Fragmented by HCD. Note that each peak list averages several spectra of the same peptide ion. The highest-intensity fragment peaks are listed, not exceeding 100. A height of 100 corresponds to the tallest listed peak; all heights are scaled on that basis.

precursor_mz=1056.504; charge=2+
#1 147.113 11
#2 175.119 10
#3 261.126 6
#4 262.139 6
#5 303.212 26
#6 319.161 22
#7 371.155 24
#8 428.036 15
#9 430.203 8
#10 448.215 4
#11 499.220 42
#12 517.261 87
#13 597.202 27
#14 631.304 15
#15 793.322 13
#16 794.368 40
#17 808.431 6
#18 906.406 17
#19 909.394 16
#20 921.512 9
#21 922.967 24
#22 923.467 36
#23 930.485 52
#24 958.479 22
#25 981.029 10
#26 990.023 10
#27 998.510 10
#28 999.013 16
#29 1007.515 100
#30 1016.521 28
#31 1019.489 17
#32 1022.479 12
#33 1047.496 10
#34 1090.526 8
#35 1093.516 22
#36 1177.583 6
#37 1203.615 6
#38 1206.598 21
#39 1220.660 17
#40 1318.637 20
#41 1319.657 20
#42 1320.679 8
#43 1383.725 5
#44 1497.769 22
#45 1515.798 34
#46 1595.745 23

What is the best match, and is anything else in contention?
GSERS[Phospho]PVLLALDYNPTGDK
Estimated probability: 98%

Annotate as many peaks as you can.
* 147.113 = y1
* 262.139 = y2
* 319.161 = y3
* 371.155 = internal PTGD
* 430.203 = b4
* 499.220 = b5-H3PO4
* 517.261 = y5
* 597.202 = b5
* 631.304 = y6
* 793.322 = b7
* 794.368 = y7
* 808.431 = b8-H3PO4
* 906.406 = b8
* 909.394 = y8
* 921.512 = b9-H3PO4
* 1007.515 = parent-H3PO4²⁺
* 1019.489 = b9
* 1022.479 = y9
* 1047.496 = parent-H2O²⁺
* 1090.526 = b10
* 1093.516 = y10
* 1203.615 = b11
* 1206.598 = y11
* 1220.660 = b12-H3PO4
* 1318.637 = b12
* 1319.657 = b12 isotope
* 1320.679 = b12 2nd isotope
* 1383.725 = b13-H3PO4
* 1497.769 = b14-H3PO4
* 1515.798 = y14
* 1595.745 = b14